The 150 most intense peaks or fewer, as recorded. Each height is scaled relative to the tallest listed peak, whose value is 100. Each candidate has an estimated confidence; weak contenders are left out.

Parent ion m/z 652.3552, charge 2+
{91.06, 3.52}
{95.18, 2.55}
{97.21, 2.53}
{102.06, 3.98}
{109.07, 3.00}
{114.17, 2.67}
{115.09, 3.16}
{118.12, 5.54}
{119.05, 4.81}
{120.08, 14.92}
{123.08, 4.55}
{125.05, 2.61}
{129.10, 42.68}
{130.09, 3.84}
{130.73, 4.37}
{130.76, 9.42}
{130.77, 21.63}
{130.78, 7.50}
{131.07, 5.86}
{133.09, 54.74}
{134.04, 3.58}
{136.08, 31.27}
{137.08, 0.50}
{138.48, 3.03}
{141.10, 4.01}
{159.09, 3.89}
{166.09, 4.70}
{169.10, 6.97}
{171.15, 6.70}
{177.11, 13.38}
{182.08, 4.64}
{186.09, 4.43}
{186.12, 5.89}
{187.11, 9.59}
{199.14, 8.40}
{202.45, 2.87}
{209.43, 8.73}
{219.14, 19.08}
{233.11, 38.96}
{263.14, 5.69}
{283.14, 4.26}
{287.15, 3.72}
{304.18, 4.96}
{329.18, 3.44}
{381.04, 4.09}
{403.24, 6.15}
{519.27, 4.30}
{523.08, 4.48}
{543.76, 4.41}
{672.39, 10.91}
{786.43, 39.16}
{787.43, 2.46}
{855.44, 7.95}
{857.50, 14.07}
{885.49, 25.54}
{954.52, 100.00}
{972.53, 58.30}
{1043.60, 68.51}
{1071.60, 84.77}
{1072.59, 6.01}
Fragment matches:
134.04 → y1 +D
233.11 → y2 +V
304.18 → b2 +FR
403.24 → b3 +V
672.39 → b6 +PTA
786.43 → b7 +N
885.49 → b8 +V
972.53 → b9 +S
1071.60 → b10 +V
287.15 → b2-NH3
954.52 → b9-H2O
857.50 → a8
1043.60 → a10
169.10 → VS-H2O internal
171.15 → VV-CO internal
186.09 → AN internal
187.11 → VS internal
199.14 → VV internal
120.08 → imm. F
787.43 → b7+i
1072.59 → b10+i
First choice: FRVPTANVSVVD
Confidence in the match: high
Runners-up: -
Elemental formula: C58H94N16O18 | Calculated monoisotopic mass: 1302.6932 Da | Cleavages seen: 8 of 11 | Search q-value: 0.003 | Protein match: Glyceraldehyde-3-phosphate dehydrogenase (GAPDH, P04406) | Position in protein: 233-244 | Observed mass: 1302.696 Da

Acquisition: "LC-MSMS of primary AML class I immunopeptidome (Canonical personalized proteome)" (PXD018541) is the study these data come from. The sample was prepared from Homo sapiens. Recorded for this sample: material: leukemic blasts; clinical group: acute myeloid leukemia; extract: MHC class I peptides. Which protease was used? None; the peptides were measured undigested. Acquisition instrument: Q Exactive HF.